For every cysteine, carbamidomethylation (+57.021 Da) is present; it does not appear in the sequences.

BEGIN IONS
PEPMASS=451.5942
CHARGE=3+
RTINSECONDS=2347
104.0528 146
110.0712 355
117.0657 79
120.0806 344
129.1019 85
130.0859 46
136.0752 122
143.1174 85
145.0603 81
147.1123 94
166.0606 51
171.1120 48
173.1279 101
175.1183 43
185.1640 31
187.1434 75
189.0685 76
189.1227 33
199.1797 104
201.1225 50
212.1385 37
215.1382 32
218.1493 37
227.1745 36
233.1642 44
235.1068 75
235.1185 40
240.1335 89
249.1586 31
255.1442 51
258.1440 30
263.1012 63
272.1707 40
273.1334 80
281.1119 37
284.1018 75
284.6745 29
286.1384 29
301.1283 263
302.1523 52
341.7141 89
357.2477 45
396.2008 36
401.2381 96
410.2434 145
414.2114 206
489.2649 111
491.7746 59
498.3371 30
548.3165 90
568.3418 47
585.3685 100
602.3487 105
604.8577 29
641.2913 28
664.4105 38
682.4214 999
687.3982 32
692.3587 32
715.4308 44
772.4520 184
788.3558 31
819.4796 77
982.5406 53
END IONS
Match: GSIIYHPSILPR 0.99
Matched intensity: 62%; Bond coverage: 9 of 11; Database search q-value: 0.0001; Protein: 10-formyltetrahydrofolate dehydrogenase (LOC116305890, A0A6P8IXC6); Protein positions: 126-137; Peptide ends: one end was not made by the enzyme; Order not fixed by the main ion series: G1-S2
Annotation: 110.0712 is H immonium | 117.0657 is a(2) | 136.0752 is Y immonium | 145.0603 is b(2) | 173.1279 is int SI-CO | 175.1183 is y(1) | 199.1797 is int II-CO | 201.1225 is int SI | 227.1745 is int II | 235.1185 is int HP | 240.1335 is b(3)-H2O | 255.1442 is y(2)-NH3 | 258.1440 is b(3) | 272.1707 is y(2) | 273.1334 is int YH-CO | 284.6745 is y(5)-NH3^2 | 301.1283 is int YH | 341.7141 is y(6)^2 | 401.2381 is y(7)-H2O^2 | 410.2434 is y(7)^2 | 414.2114 is int IYH | 491.7746 is y(8)^2 | 498.3371 is y(4) | 548.3165 is y(9)^2 | 568.3418 is y(5)-NH3 | 585.3685 is y(5) | 604.8577 is y(10)^2 | 664.4105 is y(6)-H2O | 682.4214 is y(6) | 819.4796 is y(7) | 982.5406 is y(8)

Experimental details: Sample origin: Actinia fragacea. Experimental condition: extract: SDT buffer protein extract, trypsin digest. Proteins were cut into peptides with trypsin. Setup: Q Exactive HF, HCD.